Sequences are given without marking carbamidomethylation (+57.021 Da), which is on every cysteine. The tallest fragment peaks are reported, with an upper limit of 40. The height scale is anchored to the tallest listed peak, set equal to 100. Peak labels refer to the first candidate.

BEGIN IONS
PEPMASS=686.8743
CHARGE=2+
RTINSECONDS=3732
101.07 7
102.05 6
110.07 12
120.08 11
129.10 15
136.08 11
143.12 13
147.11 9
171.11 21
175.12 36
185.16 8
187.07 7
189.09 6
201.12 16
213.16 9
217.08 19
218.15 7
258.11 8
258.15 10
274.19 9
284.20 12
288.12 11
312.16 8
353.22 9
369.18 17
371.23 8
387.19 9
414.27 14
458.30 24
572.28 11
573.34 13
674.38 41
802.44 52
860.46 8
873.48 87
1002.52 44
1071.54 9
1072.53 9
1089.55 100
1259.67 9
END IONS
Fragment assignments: {"175.12": "y(1)", "274.19": "y(2)", "458.30": "y(4)", "573.34": "y(5)", "674.38": "y(6)", "802.44": "y(7)", "873.48": "y(8)", "1002.52": "y(9)", "1089.55": "y(10)", "171.11": "b(2)", "284.20": "b(3)", "371.23": "b(4)", "1071.54": "y(10)-H2O", "1072.53": "y(10)-NH3", "353.22": "b(4)-H2O", "143.12": "a(2)", "185.16": "internal LV-CO", "187.07": "internal DA", "189.09": "internal SE-CO", "201.12": "internal IS", "213.16": "internal LV", "217.08": "internal SE", "258.15": "internal GIS", "288.12": "internal SEA", "387.19": "internal GISE", "101.07": "Q immonium", "102.05": "E immonium"}
Candidates, best first:
  LGISEAQTDALVR (prob. 0.99)
Cleavages seen: 10 of 12; Observed mass: 1371.734 Da

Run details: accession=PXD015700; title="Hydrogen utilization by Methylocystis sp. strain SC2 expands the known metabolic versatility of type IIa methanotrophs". The analysed material came from Methylocystis hydrogenophila. Recorded for this sample: strain: SC2; material: cells. Proteolysis: trypsin. The instrument in this experiment was Q Exactive.